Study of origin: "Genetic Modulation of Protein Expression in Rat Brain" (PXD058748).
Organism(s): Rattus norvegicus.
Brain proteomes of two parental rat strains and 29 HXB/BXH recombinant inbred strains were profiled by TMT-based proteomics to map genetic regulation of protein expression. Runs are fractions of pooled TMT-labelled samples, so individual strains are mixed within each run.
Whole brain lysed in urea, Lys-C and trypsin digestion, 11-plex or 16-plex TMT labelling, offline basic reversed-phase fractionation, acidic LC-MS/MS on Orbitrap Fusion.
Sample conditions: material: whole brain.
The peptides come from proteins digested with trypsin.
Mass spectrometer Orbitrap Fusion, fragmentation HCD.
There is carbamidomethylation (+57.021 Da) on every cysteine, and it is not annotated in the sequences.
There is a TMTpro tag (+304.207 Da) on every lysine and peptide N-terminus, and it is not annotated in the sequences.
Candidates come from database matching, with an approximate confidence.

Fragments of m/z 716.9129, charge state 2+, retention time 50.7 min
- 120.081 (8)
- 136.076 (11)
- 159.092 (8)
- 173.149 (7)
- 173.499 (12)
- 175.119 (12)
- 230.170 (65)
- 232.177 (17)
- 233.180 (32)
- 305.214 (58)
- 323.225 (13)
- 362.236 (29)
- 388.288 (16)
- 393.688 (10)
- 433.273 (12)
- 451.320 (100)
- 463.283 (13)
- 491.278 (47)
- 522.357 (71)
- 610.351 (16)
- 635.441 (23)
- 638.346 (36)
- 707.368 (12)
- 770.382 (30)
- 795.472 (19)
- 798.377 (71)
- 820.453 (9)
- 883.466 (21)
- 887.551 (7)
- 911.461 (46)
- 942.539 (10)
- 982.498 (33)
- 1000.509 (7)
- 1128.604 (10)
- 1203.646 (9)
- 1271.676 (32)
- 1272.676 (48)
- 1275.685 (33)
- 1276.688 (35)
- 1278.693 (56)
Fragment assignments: 120.081: imm(F), 305.214: intact tag, 362.236: b1, 451.320: y1, 463.283: a2, 491.278: b2, 522.357: y2, 610.351: a3, 635.441: y3, 638.346: b3, 770.382: a4, 795.472: y4, 798.377: b4, 883.466: a5, 911.461: b5, 942.539: y5, 982.498: b6
Candidate: GEFCIAK [0.90]
Elemental formula: C52[13C]14H107N11[15N]4O17S
Theoretical neutral mass: 1431.8041 Da
Precursor mass error: +5.0 ppm
Protein match: Staphylococcal nuclease domain-containing protein 1 (Snd1, Q66X93)
Order taken from the database: none